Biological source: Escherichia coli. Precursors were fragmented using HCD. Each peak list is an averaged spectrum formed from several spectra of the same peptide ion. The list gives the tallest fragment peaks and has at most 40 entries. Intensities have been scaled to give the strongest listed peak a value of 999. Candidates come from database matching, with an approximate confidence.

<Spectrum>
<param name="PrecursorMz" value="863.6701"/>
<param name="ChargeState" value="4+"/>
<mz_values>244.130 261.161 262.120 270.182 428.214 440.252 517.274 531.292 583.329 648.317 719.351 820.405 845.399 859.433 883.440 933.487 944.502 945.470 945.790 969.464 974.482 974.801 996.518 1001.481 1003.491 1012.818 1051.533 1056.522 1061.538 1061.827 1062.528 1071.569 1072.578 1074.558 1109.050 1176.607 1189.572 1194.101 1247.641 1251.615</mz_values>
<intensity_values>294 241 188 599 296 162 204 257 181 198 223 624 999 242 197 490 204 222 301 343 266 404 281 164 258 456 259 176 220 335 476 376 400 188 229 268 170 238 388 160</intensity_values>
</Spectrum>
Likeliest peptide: GVLFNSGEFNGLDHEAAFN(+0.98)AIADKLTAMGVGER, 0.70; GVLFNSGEFN(+0.98)GLDHEAAFNAIADKLTAMGVGER, 0.15
Localization is not certain.
Source protein: Leucine--tRNA ligase (leuS, P07813) | Protein's organism: Escherichia coli
Labelled peaks for the first candidate: 244.130 internal DK | 261.161 internal LF | 262.120 internal FN | 270.182 b3+ | 517.274 y5+ | 531.292 b5+ | 648.317 y6+ | 719.351 y7+ | 820.405 y8+ | 859.433 p-NH3++++ | 883.440 y25+++ | 933.487 y9+ | 945.470 y27+++ | 945.790 y27+++ M+1 | 974.482 y28+++ | 974.801 y28+++ M+1 | 1051.533 y20++ | 1061.538 y30+++ | 1109.050 y21++ | 1176.607 y11+ | 1194.101 y23++ | 1247.641 y12+ | 1251.615 b24-NH3++